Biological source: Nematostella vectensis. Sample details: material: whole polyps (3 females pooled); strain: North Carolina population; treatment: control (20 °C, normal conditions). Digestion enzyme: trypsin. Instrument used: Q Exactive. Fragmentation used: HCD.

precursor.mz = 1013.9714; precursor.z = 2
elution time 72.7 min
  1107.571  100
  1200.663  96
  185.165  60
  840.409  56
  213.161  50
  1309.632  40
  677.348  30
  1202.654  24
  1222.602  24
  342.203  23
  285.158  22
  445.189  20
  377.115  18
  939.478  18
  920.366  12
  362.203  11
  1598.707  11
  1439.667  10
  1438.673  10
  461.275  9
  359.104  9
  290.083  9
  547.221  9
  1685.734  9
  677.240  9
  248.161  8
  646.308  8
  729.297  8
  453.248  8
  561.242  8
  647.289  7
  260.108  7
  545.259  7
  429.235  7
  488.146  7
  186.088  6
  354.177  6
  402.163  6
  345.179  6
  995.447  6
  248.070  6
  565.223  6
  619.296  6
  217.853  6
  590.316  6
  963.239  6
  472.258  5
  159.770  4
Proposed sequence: LVESC[Carbamidomethyl]ESDPAVYSEVNTK
Match probability: 0.99
Lower-ranked matches: none in contention
PTMs: carbamidomethylation on C5
Chemical formula: C85H135N21O34S
Precursor error: +4.0 ppm
Assignments: 185.165 is a2; 213.161 is b2; 248.070 is int(SC[Carbamidomethyl]); 248.161 is y2; 290.083 is int(C[Carbamidomethyl]E); 342.203 is b3; 345.179 is y3-NH3; 359.104 is int(ESC[Carbamidomethyl]-H2O); 362.203 is y3; 377.115 is int(ESC[Carbamidomethyl]); 429.235 is b4; 461.275 is y4; 590.316 is y5; 646.308 is y12-H2O++; 677.348 is y6; 840.409 is y7; 920.366 is b8; 939.478 is y8; 1107.571 is y10; 1222.602 is y11; 1309.632 is y12; 1438.673 is y13; 1439.667 is y13 isotope; 1598.707 is y14; 1685.734 is y15